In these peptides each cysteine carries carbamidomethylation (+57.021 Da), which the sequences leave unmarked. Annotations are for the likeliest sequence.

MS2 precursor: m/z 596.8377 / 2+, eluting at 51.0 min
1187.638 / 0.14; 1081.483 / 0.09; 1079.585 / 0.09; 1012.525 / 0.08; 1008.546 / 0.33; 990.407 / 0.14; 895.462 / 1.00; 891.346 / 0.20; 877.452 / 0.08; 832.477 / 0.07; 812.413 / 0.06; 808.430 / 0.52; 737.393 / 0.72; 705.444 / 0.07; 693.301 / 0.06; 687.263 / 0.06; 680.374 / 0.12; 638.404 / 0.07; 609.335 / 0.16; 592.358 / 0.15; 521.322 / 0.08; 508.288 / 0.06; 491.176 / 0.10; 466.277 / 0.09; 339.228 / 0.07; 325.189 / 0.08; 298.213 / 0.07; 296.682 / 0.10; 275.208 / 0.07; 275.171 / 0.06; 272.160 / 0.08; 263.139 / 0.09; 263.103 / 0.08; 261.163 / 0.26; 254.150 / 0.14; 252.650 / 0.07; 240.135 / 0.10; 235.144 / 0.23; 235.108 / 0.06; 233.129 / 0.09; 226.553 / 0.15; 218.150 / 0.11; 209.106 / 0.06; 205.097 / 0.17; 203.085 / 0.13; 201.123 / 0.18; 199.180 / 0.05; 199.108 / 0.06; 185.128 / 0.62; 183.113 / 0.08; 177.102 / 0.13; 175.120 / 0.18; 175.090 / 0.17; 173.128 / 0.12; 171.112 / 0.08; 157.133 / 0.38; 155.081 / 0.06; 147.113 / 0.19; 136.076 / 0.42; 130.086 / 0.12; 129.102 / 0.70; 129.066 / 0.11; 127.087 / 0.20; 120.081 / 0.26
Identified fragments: 175.120 = y(1) +R, 508.288 = y(4) +YVA, 609.335 = y(5) +T, 680.374 = y(6) +A, 737.393 = y(7) +G, 808.430 = y(8) +A, 895.462 = y(9) +S, 1008.546 = y(10) +L, 1079.585 = y(11) +A, 185.128 = b(2) +LA, 298.213 = b(3) +L, 877.452 = y(9)-H2O, 157.133 = a(2), 129.066 = internal-AG, 171.112 = internal-VA, 173.128 = internal-LS-CO, 183.113 = internal-LS-H2O, 201.123 = internal-LS, 235.144 = internal-YV-CO, 254.150 = internal-ALS-H2O, 263.139 = internal-YV, 272.160 = internal-ALS, 136.076 = immonium Y
Plausible peptides:
1) LALSAGATYVAR (very strong)
Chemical formula: C53H89N15O16
Precursor mass error: -0.3 ppm
Explained intensity: 54%
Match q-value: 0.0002
Protein: 2-oxoacid:ferredoxin oxidoreductase, beta subunit (Ferpe_1137, H9UCJ5)
Position in protein: 161-172
Measured neutral mass: 1191.661 Da

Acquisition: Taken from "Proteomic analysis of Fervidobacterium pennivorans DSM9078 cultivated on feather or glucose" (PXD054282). The sample under study is from Fervidobacterium pennivorans DSM 9078. Conditions of this sample: strain: DSM 9078; genome: CP003260. Digestion of the proteins employed trypsin. Mass spectrometer: Orbitrap Exploris 480.